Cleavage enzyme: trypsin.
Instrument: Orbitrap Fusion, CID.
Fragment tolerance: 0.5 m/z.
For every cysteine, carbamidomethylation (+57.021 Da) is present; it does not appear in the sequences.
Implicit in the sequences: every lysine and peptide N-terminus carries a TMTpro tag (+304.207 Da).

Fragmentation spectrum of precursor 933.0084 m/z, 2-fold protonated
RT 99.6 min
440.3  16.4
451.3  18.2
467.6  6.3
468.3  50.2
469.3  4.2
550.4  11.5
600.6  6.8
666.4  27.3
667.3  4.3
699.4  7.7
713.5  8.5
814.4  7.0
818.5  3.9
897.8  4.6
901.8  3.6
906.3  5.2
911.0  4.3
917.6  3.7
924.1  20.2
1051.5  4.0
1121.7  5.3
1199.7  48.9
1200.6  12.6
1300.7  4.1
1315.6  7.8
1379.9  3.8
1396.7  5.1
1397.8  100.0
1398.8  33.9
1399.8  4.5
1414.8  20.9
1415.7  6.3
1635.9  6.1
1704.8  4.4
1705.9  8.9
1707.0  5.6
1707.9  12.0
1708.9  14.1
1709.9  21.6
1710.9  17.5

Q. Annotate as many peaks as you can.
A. y1 at 451.3; y2 at 550.4; y3 at 713.5; y4 at 814.4; y7 at 1199.7; y7++ at 600.6; y8 at 1300.7; y9 at 1397.8; y9++ at 699.4; b1 at 468.3; b3 at 666.4; b6 at 1051.5; b8 at 1315.6; b9 at 1414.8; y9-H2O at 1379.9; b9-H2O at 1396.7; a1 at 440.3; precursor-H2O++ at 924.1; b1 13C at 469.3; b3 13C at 667.3; y7 13C at 1200.6; y9 13C at 1398.8; b9 13C at 1415.7

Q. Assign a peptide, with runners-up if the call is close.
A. YPTPCQTYVK
Posterior probability: 99%

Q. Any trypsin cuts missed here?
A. None present.